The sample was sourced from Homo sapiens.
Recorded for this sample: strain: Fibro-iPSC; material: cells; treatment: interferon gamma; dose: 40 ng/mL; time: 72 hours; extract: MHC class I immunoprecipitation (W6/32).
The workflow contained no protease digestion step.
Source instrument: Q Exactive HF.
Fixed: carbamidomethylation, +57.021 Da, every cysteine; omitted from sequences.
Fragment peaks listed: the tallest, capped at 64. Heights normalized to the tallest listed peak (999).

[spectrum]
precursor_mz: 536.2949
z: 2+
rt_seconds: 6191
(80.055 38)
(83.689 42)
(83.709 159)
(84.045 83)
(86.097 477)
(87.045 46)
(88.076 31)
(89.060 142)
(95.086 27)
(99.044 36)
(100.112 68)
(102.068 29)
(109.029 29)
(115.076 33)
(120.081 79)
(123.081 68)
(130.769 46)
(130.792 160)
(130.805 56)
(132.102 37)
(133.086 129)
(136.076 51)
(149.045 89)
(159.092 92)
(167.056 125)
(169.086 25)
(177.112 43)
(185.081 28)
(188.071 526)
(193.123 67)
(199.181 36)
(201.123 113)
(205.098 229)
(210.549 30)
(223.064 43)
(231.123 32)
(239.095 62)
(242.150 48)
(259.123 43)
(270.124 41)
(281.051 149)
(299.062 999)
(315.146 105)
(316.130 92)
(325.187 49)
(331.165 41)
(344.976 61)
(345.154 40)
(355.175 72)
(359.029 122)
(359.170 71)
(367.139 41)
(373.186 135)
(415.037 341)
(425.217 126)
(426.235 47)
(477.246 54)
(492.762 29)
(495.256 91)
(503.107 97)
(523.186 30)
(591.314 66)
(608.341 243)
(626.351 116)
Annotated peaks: y1 +W (205.098), b3 +NPL (325.187), b4 +T (426.235), b6 +SL (626.351), y2-H2O (315.146), y2-NH3 (316.130), b5-H2O (495.256), b6-H2O (608.341), Imm-Q-NH3 (84.045), Imm-L/I (86.097), Imm-W (159.092)
Possible peptides:
- NPLTSLLQW, probability 99%
Elemental formula: C50H78N12O14
Calculated monoisotopic mass: 1070.5760 Da
Error: -0.7 ppm
Share of listed intensity explained: 24%
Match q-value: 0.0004
Taxon: Homo sapiens
Measured neutral mass: 1070.575 Da
Order not shown by the fragments: N1-L3, S5-L6, L7-Q8